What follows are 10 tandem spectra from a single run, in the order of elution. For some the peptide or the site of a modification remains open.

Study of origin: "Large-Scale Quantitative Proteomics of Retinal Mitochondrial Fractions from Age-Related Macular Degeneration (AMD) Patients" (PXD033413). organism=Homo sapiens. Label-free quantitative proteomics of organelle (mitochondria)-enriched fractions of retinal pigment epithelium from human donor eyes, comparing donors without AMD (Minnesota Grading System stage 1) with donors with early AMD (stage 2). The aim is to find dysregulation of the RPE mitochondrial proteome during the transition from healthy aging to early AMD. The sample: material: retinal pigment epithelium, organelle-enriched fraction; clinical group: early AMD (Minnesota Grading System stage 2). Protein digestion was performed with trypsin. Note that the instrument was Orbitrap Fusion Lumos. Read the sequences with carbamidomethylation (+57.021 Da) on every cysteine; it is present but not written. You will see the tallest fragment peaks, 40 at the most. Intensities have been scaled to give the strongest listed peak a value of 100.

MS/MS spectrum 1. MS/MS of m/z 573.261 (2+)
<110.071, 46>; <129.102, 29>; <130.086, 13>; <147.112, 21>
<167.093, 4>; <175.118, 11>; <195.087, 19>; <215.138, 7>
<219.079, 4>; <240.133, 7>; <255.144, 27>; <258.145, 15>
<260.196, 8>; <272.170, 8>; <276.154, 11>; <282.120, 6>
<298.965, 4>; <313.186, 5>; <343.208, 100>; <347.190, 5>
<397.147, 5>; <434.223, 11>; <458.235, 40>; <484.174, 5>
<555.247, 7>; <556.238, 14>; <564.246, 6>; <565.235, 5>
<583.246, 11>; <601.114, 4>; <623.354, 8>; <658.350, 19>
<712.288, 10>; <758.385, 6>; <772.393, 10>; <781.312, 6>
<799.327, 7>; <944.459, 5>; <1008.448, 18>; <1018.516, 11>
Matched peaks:
| m/z | ion |
|---|---|
| 147.11 | y1 +K |
| 276.15 | y2 +E |
| 347.19 | y3 +A |
| 434.22 | y4 +S |
| 1008.45 | y10 |
| 195.09 | b2 +HG |
| 282.12 | b3 +S |
| 397.15 | b4 +D |
| 484.17 | b5 +S |
| 583.25 | b6 +V |
| 712.29 | b7 +E |
| 799.33 | b8 +S |
| 129.10 | y1-H2O |
| 130.09 | y1-NH3 |
| 258.15 | y2-H2O |
| 565.24 | b6-H2O |
| 781.31 | b8-H2O |
| 167.09 | a2 |
| 555.25 | a6 |
| 564.25 | precursor-H2O++ |
| 110.07 | immonium H |
Candidate peptides:
- HGSDSVESAEK	probable, 90%
Mods: none
Residues whose order the peaks leave open: none

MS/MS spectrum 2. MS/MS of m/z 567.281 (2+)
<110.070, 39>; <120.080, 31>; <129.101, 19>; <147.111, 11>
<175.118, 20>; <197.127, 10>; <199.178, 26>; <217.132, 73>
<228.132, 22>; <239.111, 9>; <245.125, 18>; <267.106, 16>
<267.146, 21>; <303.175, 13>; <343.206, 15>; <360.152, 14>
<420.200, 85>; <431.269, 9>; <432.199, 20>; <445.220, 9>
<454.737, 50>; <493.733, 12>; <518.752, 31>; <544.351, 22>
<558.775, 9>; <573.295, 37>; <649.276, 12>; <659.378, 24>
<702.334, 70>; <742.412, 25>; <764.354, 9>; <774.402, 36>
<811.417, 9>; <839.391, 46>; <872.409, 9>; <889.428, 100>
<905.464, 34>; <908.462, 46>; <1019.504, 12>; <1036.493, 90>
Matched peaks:
| m/z | ion |
|---|---|
| 175.12 | y1 +R |
| 303.18 | y2 +Q |
| 431.27 | y3 +K |
| 544.35 | y4 +L |
| 659.38 | y5 +D |
| 774.40 | y6 +D |
| 889.43 | y7 +D |
| 445.22 | y7++ |
| 1036.49 | y8 +F |
| 518.75 | y8++ |
| 245.13 | b2 +PF |
| 360.15 | b3 +D |
| 872.41 | y7-NH3 |
| 217.13 | a2 |
| 120.08 | immonium F |
Candidate peptides:
- PFDDDLKQR	confident, 99%
Mods: none
Residues whose order the peaks leave open: none

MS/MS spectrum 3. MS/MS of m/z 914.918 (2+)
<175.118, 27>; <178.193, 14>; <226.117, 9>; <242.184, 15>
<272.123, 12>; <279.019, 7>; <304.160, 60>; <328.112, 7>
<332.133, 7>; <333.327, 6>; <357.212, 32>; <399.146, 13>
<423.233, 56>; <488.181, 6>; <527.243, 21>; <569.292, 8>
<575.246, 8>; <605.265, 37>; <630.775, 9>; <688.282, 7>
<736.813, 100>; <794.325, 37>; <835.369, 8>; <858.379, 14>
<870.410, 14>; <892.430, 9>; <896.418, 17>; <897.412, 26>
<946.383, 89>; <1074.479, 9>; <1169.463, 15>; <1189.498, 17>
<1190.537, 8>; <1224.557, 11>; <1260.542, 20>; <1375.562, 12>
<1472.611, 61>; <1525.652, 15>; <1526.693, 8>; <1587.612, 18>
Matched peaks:
| m/z | ion |
|---|---|
| 175.12 | y1 +R |
| 304.16 | y2 +E |
| 605.27 | y4 +WD |
| 946.38 | y7 +PED |
| 1074.48 | y8 +K |
| 1189.50 | y9 +S(+27.99) |
| 1260.54 | y10 +A |
| 630.78 | y10++ |
| 1375.56 | y11 +D |
| 688.28 | y11++ |
| 1472.61 | y12 +P |
| 736.81 | y12++ |
| 794.33 | y13++ +D |
| 858.38 | y14++ +K |
| 242.18 | b2 +IK |
| 357.21 | b3 +D |
| 569.29 | b5 +PD |
| 1224.56 | b11 |
| 1525.65 | b13 +WD |
| 328.11 | int(DPD) |
| 399.15 | int(DPDA) |
| 527.24 | int(PDAS(+27.99)K) |
Candidate peptides:
- IKDPDAS(+27.99)KPEDWDER	probable, 90%
Mods: formylation on S7
Residues whose order the peaks leave open: P9-D11, W12-D13

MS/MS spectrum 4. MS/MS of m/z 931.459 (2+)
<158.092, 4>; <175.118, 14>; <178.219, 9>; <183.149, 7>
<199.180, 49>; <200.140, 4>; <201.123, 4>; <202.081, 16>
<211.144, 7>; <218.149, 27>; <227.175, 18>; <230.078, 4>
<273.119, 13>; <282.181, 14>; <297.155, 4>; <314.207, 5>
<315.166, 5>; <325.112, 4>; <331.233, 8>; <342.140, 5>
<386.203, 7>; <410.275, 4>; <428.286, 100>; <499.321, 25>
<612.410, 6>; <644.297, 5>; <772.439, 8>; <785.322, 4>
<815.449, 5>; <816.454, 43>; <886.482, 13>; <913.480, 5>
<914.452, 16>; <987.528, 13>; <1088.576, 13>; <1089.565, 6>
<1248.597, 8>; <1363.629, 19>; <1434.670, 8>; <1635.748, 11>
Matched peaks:
| m/z | ion |
|---|---|
| 218.15 | y2 +AK |
| 331.23 | y3 +L |
| 428.29 | y4 +P |
| 499.32 | y5 +A |
| 612.41 | y6 +L |
| 772.44 | y7 +C |
| 886.48 | y8 +N |
| 987.53 | y9 +T |
| 1088.58 | y10 +T |
| 1248.60 | y11 +C |
| 1363.63 | y12 +S(+27.99) |
| 1434.67 | y13 +A |
| 1635.75 | y15 +SN |
| 227.18 | b2 +II |
| 314.21 | b3 +S |
| 200.14 | y2-H2O |
| 201.12 | y2-NH3 |
| 410.28 | y4-H2O |
| 199.18 | a2 |
| 183.15 | int(PL-CO) |
| 202.08 | int(SN) |
| 211.14 | int(PL) |
| 273.12 | int(SNA) |
| 282.18 | int(LAP) |
| 297.16 | int(ISN-H2O) |
| 315.17 | int(ISN) |
| 386.20 | int(ISNA) |
Candidate peptides:
- IISNAS(+27.99)CTTNCLAPLAK	probable, 90%
Mods: formylation on S6
Residues whose order the peaks leave open: A16-K17

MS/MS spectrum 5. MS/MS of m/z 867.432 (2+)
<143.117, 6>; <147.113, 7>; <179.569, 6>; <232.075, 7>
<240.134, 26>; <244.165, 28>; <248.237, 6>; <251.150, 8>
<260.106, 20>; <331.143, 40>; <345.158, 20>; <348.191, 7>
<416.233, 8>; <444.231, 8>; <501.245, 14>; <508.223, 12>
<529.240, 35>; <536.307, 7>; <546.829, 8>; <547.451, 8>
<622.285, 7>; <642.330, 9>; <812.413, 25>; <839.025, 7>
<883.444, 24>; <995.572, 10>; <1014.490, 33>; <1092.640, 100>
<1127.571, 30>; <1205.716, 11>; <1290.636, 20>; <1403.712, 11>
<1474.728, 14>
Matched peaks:
| m/z | ion |
|---|---|
| 147.11 | y1 +K |
| 244.17 | y2 +P |
| 812.41 | y8 |
| 883.44 | y9 +A |
| 1014.49 | y10 +M |
| 1127.57 | y11 +I |
| 1290.64 | y12 +Y |
| 1403.71 | y13 +L |
| 260.11 | b2 +VC |
| 331.14 | b3 +A |
| 444.23 | b4 +L |
| 416.23 | a4 |
| 232.08 | int(CA) |
| 345.16 | int(CAL) |
| 348.19 | int(ALY) |
| 508.22 | int(CALY) |
Candidate peptides:
- VCALYIMAGTVD(-18.01)DVPK	unlikely, 35%
- VCALYIMAGTVDD(-18.01)VPK	unlikely, 35%
- VCALYIMAGT(-18.01)VDDVPK	unlikely, 15%
Localization is not certain.

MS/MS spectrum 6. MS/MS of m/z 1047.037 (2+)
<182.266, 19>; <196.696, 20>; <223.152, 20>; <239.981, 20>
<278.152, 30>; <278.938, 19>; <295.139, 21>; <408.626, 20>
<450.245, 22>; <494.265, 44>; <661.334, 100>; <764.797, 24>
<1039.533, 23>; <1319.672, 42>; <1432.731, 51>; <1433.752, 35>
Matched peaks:
| m/z | ion |
|---|---|
| 278.15 | y2 +MK |
| 450.25 | y4 +TA |
| 661.33 | y6 +PN |
| 494.27 | b5 |
| 1319.67 | b13 |
| 1432.73 | b14 +L |
Candidate peptides:
- PPLGEPEGSLGWVLPNTAMK	probable, 85%
- something else	unlikely, 15%
Mods: none
Residues whose order the peaks leave open: P1-E5, P6-V13, P15-N16, T17-A18, M19-K20

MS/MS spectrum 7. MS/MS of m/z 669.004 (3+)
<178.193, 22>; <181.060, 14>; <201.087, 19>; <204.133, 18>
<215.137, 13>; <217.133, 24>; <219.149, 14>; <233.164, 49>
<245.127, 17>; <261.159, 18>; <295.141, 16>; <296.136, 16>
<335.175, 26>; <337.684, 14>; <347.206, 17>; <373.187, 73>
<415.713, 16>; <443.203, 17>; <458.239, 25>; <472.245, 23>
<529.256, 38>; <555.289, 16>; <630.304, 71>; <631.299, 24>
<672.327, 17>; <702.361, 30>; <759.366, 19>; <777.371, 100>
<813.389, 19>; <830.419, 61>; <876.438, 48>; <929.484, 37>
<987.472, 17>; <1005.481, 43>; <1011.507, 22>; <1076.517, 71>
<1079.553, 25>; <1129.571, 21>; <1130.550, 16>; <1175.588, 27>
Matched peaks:
| m/z | ion |
|---|---|
| 204.13 | y2 +GK |
| 335.18 | y3 +M |
| 529.26 | y5 +GH |
| 630.30 | y6 +T |
| 777.37 | y7 +F |
| 876.44 | y8 +V |
| 1005.48 | y9 +E |
| 1076.52 | y10 +A |
| 1175.59 | y11 +V |
| 261.16 | b2 +FL |
| 458.24 | b4 +S(-18.01)Q |
| 555.29 | b5 +P |
| 702.36 | b6 +F |
| 830.42 | b7 +Q |
| 929.48 | b8 +V |
| 1129.57 | b10 +AE |
| 759.37 | y7-H2O |
| 987.47 | y9-H2O |
| 813.39 | b7-NH3 |
| 233.16 | a2 |
| 201.09 | int(AE) |
| 217.13 | int(PF-CO) |
| 245.13 | int(PF) |
| 295.14 | int(S(-18.01)QP) |
| 296.14 | int(TGH) |
| 373.19 | int(QPF) |
| 443.20 | int(FTGH) |
Candidate peptides:
- FLS(-18.01)QPFQVAEVFTGHMGK	probable, 85%
- something else	unlikely, 15%
Mods: dehydration on S3
Residues whose order the peaks leave open: F1-L2, S3-Q4, G14-H15, G17-K18

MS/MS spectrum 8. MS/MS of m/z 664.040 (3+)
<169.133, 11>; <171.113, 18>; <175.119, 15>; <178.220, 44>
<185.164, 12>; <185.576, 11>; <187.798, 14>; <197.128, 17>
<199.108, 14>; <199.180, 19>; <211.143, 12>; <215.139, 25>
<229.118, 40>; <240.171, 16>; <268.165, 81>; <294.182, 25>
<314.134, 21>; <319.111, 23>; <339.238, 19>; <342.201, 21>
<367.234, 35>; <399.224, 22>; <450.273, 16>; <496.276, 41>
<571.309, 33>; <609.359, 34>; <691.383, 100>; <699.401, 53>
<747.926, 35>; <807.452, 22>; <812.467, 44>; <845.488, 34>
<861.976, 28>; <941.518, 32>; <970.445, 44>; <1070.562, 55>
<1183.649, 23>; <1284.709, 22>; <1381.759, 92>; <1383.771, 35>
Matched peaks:
| m/z | ion |
|---|---|
| 571.31 | y5 |
| 699.40 | y6 +K |
| 941.52 | y8 +EL |
| 1070.56 | y9 +E |
| 1183.65 | y10 +L |
| 1284.71 | y11 +T |
| 1381.76 | y12 +P |
| 691.38 | y12++ |
| 747.93 | y13++ +L |
| 861.98 | y15++ +VE |
| 268.17 | b3 +PGI |
| 367.23 | b4 +V |
| 496.28 | b5 +E |
| 609.36 | b6 +L |
| 807.45 | b8 +PT |
| 240.17 | a3 |
| 339.24 | a4 |
| 171.11 | int(GI) |
| 197.13 | int(TL-H2O) |
| 199.11 | int(PT) |
| 211.14 | int(LP) |
| 215.14 | int(TL) |
| 229.12 | int(VE) |
| 342.20 | int(IVE) |
| 399.22 | int(GIVE) |
Candidate peptides:
- PGIVELPTLEELKVD(-18.01)EVK	likely, 75%
- PGIVELPTLEELKVDE(-18.01)VK	unlikely, 5%
- something else	unlikely, 20%
Localization is not certain.

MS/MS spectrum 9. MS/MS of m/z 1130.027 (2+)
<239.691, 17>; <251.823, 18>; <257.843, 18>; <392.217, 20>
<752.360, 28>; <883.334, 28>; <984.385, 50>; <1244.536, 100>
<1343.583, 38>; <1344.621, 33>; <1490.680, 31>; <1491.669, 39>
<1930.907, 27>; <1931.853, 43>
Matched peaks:
| m/z | ion |
|---|---|
| 883.33 | y8 |
| 984.39 | y9 +T |
| 1244.54 | y11 +FI |
| 1343.58 | y12 +V |
| 1490.68 | y13 +F |
| 1930.91 | y18 |
| 752.36 | b8-NH3 |
Candidate peptides:
- QSLPASNAFVFITGCDS(+27.99)GFGR	unlikely, 35%
- something else	likely, 65%

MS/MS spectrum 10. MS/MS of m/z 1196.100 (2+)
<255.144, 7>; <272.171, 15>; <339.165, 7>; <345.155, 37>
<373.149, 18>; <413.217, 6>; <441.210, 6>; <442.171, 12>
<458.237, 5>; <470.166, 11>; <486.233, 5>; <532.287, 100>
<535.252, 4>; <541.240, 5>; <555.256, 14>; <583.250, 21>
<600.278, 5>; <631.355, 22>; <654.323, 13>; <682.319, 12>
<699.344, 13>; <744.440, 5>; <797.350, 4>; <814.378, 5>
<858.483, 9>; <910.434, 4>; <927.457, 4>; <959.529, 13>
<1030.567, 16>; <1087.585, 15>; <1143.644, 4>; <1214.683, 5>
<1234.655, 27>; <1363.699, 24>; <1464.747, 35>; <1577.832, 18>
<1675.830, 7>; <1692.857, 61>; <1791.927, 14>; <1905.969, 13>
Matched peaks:
| m/z | ion |
|---|---|
| 272.17 | y2 +PR |
| 532.29 | y4 +PY |
| 631.36 | y5 +V |
| 744.44 | y6 +L |
| 858.48 | y7 +N |
| 959.53 | y8 +T |
| 1087.59 | y9 +Q |
| 1234.66 | y10 +F |
| 1363.70 | y11 +E |
| 1464.75 | y12 +T |
| 1577.83 | y13 +L |
| 1692.86 | y14 +D |
| 1791.93 | y15 +V |
| 1905.97 | y16 +N |
| 373.15 | b4 |
| 486.23 | b5 +L |
| 600.28 | b6 +N |
| 699.34 | b7 +V |
| 814.38 | b8 +D |
| 927.46 | b9 +L |
| 255.14 | y2-NH3 |
| 1675.83 | y14-NH3 |
| 583.25 | b6-NH3 |
| 682.32 | b7-NH3 |
| 797.35 | b8-NH3 |
| 910.43 | b9-NH3 |
| 345.16 | a4 |
| 458.24 | a5 |
| 339.17 | int(D(-18.01)GAL) |
Candidate peptides:
- FD(-18.01)GALNVDLTEFQTNLVPYPR	probable, 85%
- something else	unlikely, 15%
Mods: dehydration on D2
Residues whose order the peaks leave open: F1-A4, P18-Y19, P20-R21